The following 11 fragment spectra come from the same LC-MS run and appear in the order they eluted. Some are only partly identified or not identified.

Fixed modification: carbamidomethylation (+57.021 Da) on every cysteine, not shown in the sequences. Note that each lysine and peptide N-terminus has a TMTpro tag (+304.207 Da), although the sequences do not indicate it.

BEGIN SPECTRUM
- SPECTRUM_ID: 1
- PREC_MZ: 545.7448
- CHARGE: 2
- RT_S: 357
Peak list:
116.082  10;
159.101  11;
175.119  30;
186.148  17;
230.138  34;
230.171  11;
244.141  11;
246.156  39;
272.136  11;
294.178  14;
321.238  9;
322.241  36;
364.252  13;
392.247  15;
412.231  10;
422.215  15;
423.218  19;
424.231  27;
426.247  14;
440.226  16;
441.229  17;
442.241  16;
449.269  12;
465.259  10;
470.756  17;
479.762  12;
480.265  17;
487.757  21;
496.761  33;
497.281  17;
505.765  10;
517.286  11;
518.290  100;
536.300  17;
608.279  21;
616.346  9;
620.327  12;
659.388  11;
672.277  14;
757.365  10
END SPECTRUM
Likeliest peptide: unassigned

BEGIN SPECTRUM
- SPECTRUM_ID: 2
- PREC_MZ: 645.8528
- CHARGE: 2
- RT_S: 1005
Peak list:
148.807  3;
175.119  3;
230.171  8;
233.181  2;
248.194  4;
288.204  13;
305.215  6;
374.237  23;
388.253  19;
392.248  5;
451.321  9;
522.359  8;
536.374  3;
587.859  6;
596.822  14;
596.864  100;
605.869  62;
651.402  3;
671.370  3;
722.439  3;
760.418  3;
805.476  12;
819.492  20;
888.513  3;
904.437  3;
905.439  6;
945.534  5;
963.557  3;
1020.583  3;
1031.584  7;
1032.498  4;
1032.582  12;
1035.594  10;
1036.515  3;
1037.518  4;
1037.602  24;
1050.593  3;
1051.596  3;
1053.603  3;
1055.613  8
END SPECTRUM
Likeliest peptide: none found

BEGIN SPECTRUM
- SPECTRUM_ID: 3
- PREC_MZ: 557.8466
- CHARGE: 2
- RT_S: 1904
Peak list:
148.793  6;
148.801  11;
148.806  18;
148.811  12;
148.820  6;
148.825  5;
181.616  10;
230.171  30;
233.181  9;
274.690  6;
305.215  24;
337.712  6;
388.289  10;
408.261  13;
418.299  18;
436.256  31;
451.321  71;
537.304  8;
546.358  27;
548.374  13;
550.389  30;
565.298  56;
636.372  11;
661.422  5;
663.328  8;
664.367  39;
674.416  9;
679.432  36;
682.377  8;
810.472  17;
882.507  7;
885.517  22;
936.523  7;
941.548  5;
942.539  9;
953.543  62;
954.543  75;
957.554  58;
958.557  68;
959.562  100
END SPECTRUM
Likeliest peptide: no peptide assigned

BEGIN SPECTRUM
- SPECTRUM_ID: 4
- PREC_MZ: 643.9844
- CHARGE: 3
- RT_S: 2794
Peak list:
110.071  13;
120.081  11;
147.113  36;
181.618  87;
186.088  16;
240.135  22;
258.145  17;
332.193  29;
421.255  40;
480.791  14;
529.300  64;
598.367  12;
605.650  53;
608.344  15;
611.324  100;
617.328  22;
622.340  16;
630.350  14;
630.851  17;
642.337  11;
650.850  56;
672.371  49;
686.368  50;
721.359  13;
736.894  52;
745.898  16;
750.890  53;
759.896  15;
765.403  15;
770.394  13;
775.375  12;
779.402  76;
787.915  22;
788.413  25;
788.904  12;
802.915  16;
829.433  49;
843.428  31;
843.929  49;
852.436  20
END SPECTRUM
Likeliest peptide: unidentified

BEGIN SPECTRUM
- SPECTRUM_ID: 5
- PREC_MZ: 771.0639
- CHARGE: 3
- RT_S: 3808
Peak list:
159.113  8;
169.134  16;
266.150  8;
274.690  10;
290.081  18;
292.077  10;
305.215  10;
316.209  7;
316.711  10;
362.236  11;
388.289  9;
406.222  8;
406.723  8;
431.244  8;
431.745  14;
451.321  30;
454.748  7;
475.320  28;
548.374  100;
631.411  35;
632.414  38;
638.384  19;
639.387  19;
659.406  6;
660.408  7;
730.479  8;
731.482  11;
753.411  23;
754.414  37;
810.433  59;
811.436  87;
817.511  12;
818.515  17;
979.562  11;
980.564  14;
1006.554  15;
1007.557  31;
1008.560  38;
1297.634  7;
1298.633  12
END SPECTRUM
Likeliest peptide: no confident match

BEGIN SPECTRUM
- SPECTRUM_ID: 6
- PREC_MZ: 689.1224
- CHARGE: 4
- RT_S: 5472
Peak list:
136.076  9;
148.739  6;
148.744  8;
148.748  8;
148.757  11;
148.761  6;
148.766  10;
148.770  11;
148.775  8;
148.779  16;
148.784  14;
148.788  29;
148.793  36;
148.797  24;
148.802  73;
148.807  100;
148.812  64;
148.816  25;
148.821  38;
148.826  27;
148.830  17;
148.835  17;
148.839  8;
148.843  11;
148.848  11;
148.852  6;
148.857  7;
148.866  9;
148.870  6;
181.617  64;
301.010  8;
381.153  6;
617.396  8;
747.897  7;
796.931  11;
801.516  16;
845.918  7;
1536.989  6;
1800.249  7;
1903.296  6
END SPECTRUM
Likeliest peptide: no peptide assigned

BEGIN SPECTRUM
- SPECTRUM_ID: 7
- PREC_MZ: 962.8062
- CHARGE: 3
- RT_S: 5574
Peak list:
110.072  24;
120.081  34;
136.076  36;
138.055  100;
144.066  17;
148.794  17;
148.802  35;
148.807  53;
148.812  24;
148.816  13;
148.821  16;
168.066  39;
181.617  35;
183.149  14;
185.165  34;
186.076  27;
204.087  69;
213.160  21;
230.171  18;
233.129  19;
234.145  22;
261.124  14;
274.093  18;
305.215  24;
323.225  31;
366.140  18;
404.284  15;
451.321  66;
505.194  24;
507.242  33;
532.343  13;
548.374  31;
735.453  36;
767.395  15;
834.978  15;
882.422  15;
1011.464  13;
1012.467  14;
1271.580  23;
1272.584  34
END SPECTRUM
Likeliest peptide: not identified

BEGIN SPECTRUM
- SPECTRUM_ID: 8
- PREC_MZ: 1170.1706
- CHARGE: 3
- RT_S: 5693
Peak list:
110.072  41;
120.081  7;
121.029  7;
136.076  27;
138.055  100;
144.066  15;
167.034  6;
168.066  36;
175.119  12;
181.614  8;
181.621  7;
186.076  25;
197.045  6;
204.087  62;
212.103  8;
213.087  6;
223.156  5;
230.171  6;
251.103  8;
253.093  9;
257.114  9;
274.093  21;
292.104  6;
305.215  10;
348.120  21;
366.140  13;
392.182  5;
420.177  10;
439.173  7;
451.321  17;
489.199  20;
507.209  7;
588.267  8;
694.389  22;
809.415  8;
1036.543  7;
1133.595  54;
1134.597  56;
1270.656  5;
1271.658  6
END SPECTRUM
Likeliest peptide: no peptide assigned

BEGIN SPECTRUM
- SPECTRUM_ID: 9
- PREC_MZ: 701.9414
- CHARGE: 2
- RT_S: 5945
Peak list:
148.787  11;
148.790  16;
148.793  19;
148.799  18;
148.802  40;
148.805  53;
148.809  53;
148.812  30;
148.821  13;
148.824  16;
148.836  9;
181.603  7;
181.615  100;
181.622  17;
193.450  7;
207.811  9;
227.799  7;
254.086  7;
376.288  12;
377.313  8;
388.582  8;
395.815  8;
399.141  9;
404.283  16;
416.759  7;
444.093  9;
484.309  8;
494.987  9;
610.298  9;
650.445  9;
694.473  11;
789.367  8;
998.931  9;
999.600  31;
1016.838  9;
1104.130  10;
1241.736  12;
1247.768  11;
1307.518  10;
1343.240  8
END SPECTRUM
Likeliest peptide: unknown

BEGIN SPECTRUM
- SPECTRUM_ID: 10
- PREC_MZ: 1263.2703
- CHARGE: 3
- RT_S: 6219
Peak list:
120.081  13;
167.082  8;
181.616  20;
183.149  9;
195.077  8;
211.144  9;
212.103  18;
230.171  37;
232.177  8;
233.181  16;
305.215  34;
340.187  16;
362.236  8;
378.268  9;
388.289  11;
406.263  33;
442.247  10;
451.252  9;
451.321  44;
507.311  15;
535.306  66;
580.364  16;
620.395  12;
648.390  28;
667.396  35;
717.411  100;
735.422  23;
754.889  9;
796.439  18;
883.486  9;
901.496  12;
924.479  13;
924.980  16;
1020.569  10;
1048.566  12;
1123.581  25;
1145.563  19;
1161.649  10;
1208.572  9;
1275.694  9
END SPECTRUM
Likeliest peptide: no reliable match

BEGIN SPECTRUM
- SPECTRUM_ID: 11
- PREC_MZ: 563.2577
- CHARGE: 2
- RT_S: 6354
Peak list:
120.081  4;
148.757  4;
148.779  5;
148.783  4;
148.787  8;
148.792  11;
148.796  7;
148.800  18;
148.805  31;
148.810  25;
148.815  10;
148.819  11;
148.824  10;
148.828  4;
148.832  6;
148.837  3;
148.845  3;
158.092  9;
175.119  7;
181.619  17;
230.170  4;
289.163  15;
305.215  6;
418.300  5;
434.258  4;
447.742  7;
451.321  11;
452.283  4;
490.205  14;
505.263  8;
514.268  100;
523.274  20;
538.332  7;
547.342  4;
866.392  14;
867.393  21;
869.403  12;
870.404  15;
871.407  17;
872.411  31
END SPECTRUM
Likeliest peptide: not identified

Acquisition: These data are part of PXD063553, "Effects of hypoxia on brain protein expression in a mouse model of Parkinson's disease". This sample is of Mus musculus origin. Experimental condition: strain: C57BL/6J; material: substantia nigra; extract: phosphopeptide enrichment (Fe-NTA); method: TMTpro multiplex, Orbitrap LC-MS/MS; mixed conditions: alpha-synuclein monomer or preformed fibril injection, normoxia (21% oxygen) or hypoxia (11% oxygen). Protein cleavage by trypsin. Peptides were fragmented with HCD.